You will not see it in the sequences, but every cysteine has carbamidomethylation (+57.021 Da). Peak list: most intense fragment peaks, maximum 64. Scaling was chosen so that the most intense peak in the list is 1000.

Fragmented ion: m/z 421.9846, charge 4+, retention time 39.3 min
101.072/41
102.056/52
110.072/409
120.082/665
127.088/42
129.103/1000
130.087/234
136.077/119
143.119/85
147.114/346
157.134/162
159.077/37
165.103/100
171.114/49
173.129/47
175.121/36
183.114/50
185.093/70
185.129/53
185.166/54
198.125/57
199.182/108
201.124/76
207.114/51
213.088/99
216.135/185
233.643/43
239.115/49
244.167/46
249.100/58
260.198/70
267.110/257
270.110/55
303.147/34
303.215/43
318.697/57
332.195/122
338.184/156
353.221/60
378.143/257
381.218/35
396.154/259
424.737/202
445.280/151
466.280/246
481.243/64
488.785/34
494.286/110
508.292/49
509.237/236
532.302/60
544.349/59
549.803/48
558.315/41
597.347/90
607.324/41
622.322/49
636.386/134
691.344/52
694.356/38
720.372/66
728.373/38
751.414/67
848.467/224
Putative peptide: HEELLSKPN(+0.98)GIYRK, 99%
PTMs: deamidation on N9
Mass error: +8.8 ppm
Explained intensity: 67%
Backbone bonds with an ion: 11 of 13
Observed mass: 1683.909 Da
Order not fixed by the main ion series: H1-E2, G10-I11
Peaks accounted for:
101.072/41 = ?
102.056/52 = imm. E
110.072/409 = imm. H
120.082/665 = ?
127.088/42 = ?
129.103/1000 = y1-H2O
130.087/234 = y1-NH3
136.077/119 = imm. Y
143.119/85 = internal-GI-CO
147.114/346 = y1
157.134/162 = ?
159.077/37 = ?
165.103/100 = ?
171.114/49 = internal-GI
173.129/47 = internal-LS-CO
175.121/36 = ?
183.114/50 = internal-LS-H2O
185.093/70 = internal-PN(+0.98)-CO
185.129/53 = ?
185.166/54 = ?
198.125/57 = internal-SK-H2O
199.182/108 = ?
201.124/76 = internal-LS
207.114/51 = ?
213.088/99 = internal-PN(+0.98)
216.135/185 = internal-SK
233.643/43 = y3++
239.115/49 = a2
244.167/46 = ?
249.100/58 = b2-H2O
260.198/70 = ?
267.110/257 = b2
270.110/55 = internal-PN(+0.98)G
303.147/34 = ?
303.215/43 = y2
318.697/57 = y5++
332.195/122 = ?
338.184/156 = ?
353.221/60 = ?
378.143/257 = b3-H2O
381.218/35 = ?
396.154/259 = b3
424.737/202 = y7++
445.280/151 = ?
466.280/246 = y3
481.243/64 = a4
488.785/34 = y8++
494.286/110 = ?
508.292/49 = ?
509.237/236 = b4
532.302/60 = y9++
544.349/59 = ?
549.803/48 = ?
558.315/41 = ?
597.347/90 = ?
607.324/41 = ?
622.322/49 = b5
636.386/134 = y5
691.344/52 = b6-H2O
694.356/38 = ?
720.372/66 = ?
728.373/38 = ?
751.414/67 = y6
848.467/224 = y7

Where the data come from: Organism of origin: Homo sapiens. Protein digestion was performed with trypsin. Fragmentation was carried out by HCD.